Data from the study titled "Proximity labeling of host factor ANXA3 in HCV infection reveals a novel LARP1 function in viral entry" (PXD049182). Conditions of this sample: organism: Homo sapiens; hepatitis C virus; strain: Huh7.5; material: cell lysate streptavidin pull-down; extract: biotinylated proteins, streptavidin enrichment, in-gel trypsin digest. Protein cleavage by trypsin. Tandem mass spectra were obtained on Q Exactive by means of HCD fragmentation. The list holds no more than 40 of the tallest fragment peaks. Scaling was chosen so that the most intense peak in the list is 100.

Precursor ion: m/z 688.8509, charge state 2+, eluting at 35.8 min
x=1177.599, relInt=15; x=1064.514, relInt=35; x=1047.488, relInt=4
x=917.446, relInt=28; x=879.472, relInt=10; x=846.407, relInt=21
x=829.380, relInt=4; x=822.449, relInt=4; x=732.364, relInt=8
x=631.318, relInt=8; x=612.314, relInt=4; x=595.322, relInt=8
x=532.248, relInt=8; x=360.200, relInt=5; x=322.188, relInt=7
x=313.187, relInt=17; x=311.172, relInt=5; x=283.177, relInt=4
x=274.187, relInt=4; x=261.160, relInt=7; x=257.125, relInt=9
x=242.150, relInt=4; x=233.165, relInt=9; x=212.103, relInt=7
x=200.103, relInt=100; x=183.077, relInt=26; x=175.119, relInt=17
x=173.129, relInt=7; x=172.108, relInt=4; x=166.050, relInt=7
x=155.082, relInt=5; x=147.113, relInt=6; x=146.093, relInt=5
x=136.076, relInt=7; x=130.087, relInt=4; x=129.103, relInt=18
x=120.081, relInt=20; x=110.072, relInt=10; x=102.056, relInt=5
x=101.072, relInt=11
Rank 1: AQIFANTVD(+57.02)NAR
How sure: 0.90
Mods: carbamidomethylation on D9 | Chemical formula: C58H93N19O20 | Monoisotopic mass: 1375.6844 Da | Error: +2.0 ppm | Intensity explained: 72% | Precursor neutral mass: 1375.687 Da
Assigned peaks: 101.072 -> Q immonium, 120.081 -> F immonium, 172.108 -> a2, 175.119 -> y1, 183.077 -> b2-NH3, 200.103 -> b2, 233.165 -> int IF-CO, 242.150 -> int QI, 261.160 -> int IF, 313.187 -> b3, 360.200 -> y3, 532.248 -> y4, 631.318 -> y5, 732.364 -> y6, 829.380 -> y7-NH3, 846.407 -> y7, 917.446 -> y8, 1047.488 -> y9-NH3, 1064.514 -> y9, 1177.599 -> y10